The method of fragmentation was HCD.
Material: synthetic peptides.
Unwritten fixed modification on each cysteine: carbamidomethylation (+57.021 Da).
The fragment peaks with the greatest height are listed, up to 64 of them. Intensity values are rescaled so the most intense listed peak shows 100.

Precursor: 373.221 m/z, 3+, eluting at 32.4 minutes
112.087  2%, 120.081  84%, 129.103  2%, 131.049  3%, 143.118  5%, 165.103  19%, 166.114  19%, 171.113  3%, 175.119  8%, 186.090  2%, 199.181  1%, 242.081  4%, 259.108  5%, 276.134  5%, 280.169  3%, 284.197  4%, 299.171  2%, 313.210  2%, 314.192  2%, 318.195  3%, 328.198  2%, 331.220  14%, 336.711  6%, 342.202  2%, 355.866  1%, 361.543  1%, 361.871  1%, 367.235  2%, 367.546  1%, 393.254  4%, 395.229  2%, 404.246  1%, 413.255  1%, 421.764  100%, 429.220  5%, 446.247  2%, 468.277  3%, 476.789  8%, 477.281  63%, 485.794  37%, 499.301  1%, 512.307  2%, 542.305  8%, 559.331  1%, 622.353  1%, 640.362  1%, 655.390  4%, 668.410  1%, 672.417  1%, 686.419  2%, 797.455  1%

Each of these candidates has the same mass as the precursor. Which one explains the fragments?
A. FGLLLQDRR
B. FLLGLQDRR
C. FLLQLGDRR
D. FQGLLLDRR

Answer: D (FQGLLLDRR). Counting the matched b and y ions gives 6 for A, 6 for B, 6 for C and 9 for D.

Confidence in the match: almost certain
Interpreted peaks: imm. R-NH3 112.087, imm. F 120.081, int. GL-CO 143.118, y_2²⁺ 166.114, int. GL 171.113, y_1 175.119, b_2-NH3 259.108, b_2 276.134, y_4²⁺ 280.169, int. GLL 284.197, int. QGL 299.171, y_2-H2O 313.210, y_2-NH3 314.192, y_5-NH3²⁺ 328.198, y_2 331.220, y_5²⁺ 336.711, int. LLD 342.202, precursor-NH3³⁺ 367.546, y_6²⁺ 393.254, y_7-NH3²⁺ 413.255, y_7²⁺ 421.764, y_8-H2O²⁺ 476.789, y_8-NH3²⁺ 477.281, y_8²⁺ 485.794, precursor²⁺ 559.331